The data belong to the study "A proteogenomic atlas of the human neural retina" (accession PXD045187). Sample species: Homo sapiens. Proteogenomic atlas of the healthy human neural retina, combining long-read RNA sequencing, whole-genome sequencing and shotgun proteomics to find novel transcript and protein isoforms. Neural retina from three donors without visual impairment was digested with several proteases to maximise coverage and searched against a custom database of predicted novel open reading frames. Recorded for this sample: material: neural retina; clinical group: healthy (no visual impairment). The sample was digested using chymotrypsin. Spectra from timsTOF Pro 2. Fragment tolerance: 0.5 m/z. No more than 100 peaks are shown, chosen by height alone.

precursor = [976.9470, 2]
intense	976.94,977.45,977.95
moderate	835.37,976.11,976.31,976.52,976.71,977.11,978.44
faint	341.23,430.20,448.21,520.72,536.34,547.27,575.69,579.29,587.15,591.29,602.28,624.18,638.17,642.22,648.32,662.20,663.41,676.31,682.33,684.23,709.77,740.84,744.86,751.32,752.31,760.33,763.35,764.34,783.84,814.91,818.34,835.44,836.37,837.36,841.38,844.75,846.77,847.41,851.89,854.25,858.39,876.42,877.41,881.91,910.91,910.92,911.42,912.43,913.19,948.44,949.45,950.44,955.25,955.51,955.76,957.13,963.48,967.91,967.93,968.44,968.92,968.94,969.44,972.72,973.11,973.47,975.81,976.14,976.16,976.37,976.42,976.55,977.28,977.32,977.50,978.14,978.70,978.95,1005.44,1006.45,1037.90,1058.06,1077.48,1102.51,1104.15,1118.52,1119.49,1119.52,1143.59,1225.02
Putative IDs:
  GGFGEVESIELPM(ox)DNKTN: very strong, 99%
Elemental formula: C82H129N21O32S | Matched intensity: 13% | Bond coverage: 8 of 17 | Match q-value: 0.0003 | From protein: Heterogeneous nuclear ribonucleoprotein D0 (HNRNPD, Q14103) | Species: Homo sapiens | Measured neutral mass: 1951.879 Da | Termini: one end was not made by the enzyme
Assigned peaks: b5-H2O at 430.20 | b5 at 448.21 | b6 at 547.27 | y5 at 591.29 | a7 at 648.32 | b7 at 676.31 | b8 at 763.35 | b8 iso1 at 764.34 | y7 at 835.37 | b9-H2O at 858.39 | b9 at 876.42 | b9 iso1 at 877.41 | y8 at 948.44 | prec-H2O²⁺ at 967.93 | b10 at 1005.44 | b10 iso1 at 1006.45 | y9 at 1077.48 | b11 at 1118.52 | b11 iso1 at 1119.49